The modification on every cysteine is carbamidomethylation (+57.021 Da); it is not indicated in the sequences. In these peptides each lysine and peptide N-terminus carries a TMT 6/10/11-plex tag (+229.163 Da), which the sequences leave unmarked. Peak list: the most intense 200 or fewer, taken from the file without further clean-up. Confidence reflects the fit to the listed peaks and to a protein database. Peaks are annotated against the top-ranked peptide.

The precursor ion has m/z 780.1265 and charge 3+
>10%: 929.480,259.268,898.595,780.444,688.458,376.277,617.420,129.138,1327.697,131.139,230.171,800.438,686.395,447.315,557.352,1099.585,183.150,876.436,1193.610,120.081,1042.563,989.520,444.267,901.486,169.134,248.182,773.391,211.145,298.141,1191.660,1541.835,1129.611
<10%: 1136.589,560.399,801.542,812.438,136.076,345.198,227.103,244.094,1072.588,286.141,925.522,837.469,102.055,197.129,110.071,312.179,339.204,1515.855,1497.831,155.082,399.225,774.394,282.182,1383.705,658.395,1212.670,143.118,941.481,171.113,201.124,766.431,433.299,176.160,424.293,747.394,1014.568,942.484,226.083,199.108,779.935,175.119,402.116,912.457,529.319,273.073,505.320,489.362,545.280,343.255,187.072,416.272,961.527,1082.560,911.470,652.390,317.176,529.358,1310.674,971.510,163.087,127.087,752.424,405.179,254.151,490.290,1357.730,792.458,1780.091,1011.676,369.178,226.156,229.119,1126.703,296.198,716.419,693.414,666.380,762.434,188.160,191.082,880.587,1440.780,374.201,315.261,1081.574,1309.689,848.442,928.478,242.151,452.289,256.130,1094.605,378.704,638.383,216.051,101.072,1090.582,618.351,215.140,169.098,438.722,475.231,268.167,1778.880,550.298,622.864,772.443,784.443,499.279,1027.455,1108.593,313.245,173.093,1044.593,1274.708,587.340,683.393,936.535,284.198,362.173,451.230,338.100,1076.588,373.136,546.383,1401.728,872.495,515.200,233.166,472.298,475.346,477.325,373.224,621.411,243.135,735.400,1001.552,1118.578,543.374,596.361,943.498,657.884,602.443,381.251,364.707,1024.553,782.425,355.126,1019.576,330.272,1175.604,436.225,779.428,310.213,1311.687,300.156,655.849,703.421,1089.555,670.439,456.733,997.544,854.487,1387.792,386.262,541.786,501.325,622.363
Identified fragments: {"376.277": "y1", "447.315": "y2", "560.399": "y3", "617.420": "y4", "688.458": "y5", "801.542": "y6", "898.595": "y7", "1011.676": "y8", "1126.703": "y9", "345.198": "b1", "444.267": "b2", "557.352": "b3", "686.395": "b4", "800.438": "b5", "929.480": "b6", "1042.563": "b7", "1099.585": "b8", "1212.670": "b9", "1327.697": "b10", "1440.780": "b11", "543.374": "y3-NH3", "782.425": "b5-H2O", "911.470": "b6-H2O", "912.457": "b6-NH3", "1024.553": "b7-H2O", "1081.574": "b8-H2O", "1082.560": "b8-NH3", "1309.689": "b10-H2O", "1310.674": "b10-NH3", "416.272": "a2", "529.358": "a3", "658.395": "a4", "772.443": "a5", "901.486": "a6", "1014.568": "a7", "143.118": "internal-LG-CO", "171.113": "internal-LG", "183.150": "internal-IP-CO", "201.124": "internal-LD-CO", "211.145": "internal-IP", "215.140": "internal-IE-CO", "226.083": "internal-EN-H2O", "229.119": "internal-LD", "242.151": "internal-IAG", "243.135": "internal-IE", "244.094": "internal-EN", "282.182": "internal-PIA", "284.198": "internal-LGL", "286.141": "internal-GLD", "300.156": "internal-ELG", "339.204": "internal-PIAG", "355.126": "internal-ENE-H2O", "373.136": "internal-ENE", "399.225": "internal-LGLD", "452.289": "internal-PIAGL", "102.055": "imm(E)", "230.171": "intact tag", "129.138": "reporter", "131.139": "reporter", "1311.687": "b10-NH3+i"}
Peptide: DVIENELGLDIPIAGLAK
Confidence in the match: 0.99
Modifications: only the fixed ones | Error: +0.7 ppm | Bond coverage: 17 of 17 | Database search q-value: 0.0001 | Protein match: UvrABC system protein C (uvrC, P14951) | Location: 464-481 | Species: Bacillus subtilis | Measured neutral mass: 2337.358 Da

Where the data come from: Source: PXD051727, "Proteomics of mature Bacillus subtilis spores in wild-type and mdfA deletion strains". Organism of origin: Bacillus subtilis PY79. Experimental condition: strain: PY79; material: mature spores; extract: high pH reversed-phase peptide fraction; fraction: 4. Protease used: trypsin. Source instrument: Orbitrap Fusion.